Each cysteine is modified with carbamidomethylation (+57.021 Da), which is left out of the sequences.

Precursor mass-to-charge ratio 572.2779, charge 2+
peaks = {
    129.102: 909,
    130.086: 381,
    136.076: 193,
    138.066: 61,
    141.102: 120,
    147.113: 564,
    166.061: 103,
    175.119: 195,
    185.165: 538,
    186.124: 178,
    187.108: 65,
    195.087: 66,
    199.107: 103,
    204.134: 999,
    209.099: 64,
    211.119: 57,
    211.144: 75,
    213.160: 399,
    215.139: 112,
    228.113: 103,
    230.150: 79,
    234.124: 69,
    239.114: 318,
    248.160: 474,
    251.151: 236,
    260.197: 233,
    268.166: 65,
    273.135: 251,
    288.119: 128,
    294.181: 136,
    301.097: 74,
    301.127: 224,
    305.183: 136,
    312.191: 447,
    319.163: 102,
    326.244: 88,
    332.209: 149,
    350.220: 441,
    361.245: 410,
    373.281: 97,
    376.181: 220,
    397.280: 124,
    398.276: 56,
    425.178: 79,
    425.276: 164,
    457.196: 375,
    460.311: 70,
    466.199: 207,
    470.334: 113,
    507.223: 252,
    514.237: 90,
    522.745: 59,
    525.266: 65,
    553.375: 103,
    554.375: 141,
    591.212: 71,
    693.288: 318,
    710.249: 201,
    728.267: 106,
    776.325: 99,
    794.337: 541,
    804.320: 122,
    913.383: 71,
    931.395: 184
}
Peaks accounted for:
m/z 129.102: y1-H2O+
m/z 130.086: y1-NH3+
m/z 147.113: y1+
m/z 185.165: a2+
m/z 186.124: y2-H2O+
m/z 187.108: y2-NH3+
m/z 204.134: y2+
m/z 211.119: int HT-CO
m/z 213.160: b2+
m/z 239.114: int HT
m/z 251.151: int LH
m/z 288.119: int TGE
m/z 319.163: y3+
m/z 332.209: b3-H2O+
m/z 350.220: b3+
m/z 376.181: y4+
m/z 425.178: int HTGE
m/z 457.196: y9-H2O++
m/z 466.199: y9++
m/z 507.223: y5+
m/z 522.745: y10++
m/z 693.288: y7+
m/z 776.325: y8-H2O+
m/z 794.337: y8+
m/z 913.383: y9-H2O+
m/z 931.395: y9+
Plausible peptides: {"VLHTGEMGDGK": "firm"}
Chemical formula: C47H78N14O17S; Calculated mass: 1142.5390 Da; Precursor error: +2.0 ppm; Matched intensity: 59%; Measured neutral mass: 1142.541 Da

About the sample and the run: The sample: organism: Clostridium kluyveri-dominated enrichment culture; material: cell pellet; medium: mineral medium. Proteins were proteolysed with trypsin. Measured on Q Exactive (HCD).